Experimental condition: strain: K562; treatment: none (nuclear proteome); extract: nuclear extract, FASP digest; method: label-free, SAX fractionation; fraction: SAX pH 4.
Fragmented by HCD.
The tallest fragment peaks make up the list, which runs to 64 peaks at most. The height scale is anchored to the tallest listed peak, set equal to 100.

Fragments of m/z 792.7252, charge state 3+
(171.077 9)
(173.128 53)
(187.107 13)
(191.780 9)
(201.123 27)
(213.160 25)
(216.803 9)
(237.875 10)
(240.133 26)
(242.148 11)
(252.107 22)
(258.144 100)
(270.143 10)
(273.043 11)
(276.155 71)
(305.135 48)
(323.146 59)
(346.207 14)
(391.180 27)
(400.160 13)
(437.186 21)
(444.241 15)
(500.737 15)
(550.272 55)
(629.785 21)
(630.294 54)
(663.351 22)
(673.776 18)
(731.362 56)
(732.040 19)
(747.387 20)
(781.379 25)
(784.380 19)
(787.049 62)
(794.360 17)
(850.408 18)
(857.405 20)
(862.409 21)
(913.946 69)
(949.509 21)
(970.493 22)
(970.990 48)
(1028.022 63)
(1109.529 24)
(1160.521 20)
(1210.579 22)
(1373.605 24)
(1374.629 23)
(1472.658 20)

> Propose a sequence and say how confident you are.
ANHNILQIVDVC(cam)HDVEKDEK
Chance of being right: 99%

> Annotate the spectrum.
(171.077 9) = ?
(173.128 53) = ?
(187.107 13) = ?
(191.780 9) = ?
(201.123 27) = ?
(213.160 25) = int(IV)
(216.803 9) = ?
(237.875 10) = ?
(240.133 26) = ?
(242.148 11) = int(LQ)
(252.107 22) = int(NH)
(258.144 100) = y2-H2O+
(270.143 10) = ?
(273.043 11) = ?
(276.155 71) = y2+
(305.135 48) = b3-H2O+
(323.146 59) = b3+
(346.207 14) = ?
(391.180 27) = y3+
(400.160 13) = ?
(437.186 21) = b4+
(444.241 15) = b8-NH3++
(500.737 15) = ?
(550.272 55) = b5+
(629.785 21) = y10++
(630.294 54) = ?
(663.351 22) = b6+
(673.776 18) = ?
(731.362 56) = ?
(732.040 19) = ?
(747.387 20) = y6+
(781.379 25) = ?
(784.380 19) = y13-H2O++
(787.049 62) = precursor-NH3+++
(794.360 17) = ?
(850.408 18) = ?
(857.405 20) = y14++
(862.409 21) = y7+
(913.946 69) = y15++
(949.509 21) = ?
(970.493 22) = y16++
(970.990 48) = y16++ M+1
(1028.022 63) = ?
(1109.529 24) = ?
(1160.521 20) = ?
(1210.579 22) = ?
(1373.605 24) = y11+
(1374.629 23) = ?
(1472.658 20) = y12+

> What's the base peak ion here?
The ion observed at m/z 258.144 is y2-H2O+. It represents the last 2 residues (EK), charge 1+ after loss of water.

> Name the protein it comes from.
Probable ATP-dependent RNA helicase DDX5 (DDX5, P17844), residues 309 to 328.